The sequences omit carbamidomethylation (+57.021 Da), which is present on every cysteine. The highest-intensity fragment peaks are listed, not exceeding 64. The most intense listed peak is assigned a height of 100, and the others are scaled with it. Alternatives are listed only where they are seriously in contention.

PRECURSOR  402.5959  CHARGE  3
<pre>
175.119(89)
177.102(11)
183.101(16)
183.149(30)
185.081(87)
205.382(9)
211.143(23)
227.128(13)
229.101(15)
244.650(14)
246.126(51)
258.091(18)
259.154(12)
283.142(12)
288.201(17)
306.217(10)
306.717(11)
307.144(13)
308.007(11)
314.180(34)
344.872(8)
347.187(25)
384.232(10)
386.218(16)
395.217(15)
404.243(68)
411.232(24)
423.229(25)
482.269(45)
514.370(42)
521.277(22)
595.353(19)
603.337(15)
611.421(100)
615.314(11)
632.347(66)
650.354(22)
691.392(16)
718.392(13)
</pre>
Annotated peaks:
m/z 611.421: y5
m/z 175.119: y1
m/z 482.269: b5
m/z 514.370: y4
m/z 314.180: b3
m/z 411.232: b4
m/z 595.353: b6
m/z 288.201: y2
m/z 306.217: y5++
Proposed sequence: KANPALPILIR - 99%
Mods: none
Elemental formula: C56H100N16O13
Monoisotopic mass: 1204.7656 Da
Error: +0.2 ppm
Cleavages seen: 7 of 10
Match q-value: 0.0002
Neutral mass: 1204.766 Da
Order taken from the database: K1-N3

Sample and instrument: The sample material stems from Mustela nigripes. Digestion protease: trypsin.